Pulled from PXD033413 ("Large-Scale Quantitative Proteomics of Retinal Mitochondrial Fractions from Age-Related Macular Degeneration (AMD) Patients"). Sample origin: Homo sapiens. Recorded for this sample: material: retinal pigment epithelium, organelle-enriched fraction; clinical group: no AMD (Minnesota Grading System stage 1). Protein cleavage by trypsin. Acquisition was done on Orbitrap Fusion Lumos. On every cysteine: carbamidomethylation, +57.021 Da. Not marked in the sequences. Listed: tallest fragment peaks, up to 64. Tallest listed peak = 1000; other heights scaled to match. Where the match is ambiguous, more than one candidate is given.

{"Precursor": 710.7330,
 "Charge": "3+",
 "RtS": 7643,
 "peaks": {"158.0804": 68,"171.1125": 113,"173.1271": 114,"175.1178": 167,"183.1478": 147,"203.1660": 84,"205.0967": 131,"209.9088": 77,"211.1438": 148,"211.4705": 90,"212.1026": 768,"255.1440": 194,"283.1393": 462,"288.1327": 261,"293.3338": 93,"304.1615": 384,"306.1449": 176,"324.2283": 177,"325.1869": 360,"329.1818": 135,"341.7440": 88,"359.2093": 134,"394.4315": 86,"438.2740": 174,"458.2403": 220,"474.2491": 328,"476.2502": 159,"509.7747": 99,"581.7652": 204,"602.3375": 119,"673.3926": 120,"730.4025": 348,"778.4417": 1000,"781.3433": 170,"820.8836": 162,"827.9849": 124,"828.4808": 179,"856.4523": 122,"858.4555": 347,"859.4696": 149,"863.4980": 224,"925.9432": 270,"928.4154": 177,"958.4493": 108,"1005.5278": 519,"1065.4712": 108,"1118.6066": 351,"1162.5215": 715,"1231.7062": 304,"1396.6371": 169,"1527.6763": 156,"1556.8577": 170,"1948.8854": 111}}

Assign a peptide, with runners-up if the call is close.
{"FGTVAVPNILLFQGAKPMAR": 0.99}

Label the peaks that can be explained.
{"171.11": "VA internal", "175.12": "y1", "205.10": "b2", "212.10": "PN internal", "288.13": "b3-H2O", "306.14": "b3", "325.19": "PNI internal", "329.18": "GTVA internal", "438.27": "PNIL internal", "458.24": "b5-H2O", "474.25": "y4", "476.25": "b5", "602.34": "y5", "673.39": "y6", "730.40": "y7", "778.44": "y14++", "827.98": "y15++", "828.48": "y15++ M+1", "858.46": "y8", "863.50": "y16++", "1005.53": "y9", "1118.61": "y10", "1231.71": "y11"}

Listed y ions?
y1, y4, y5, y6, y7, y8, y9, y10, y11, y14, y15 and y16.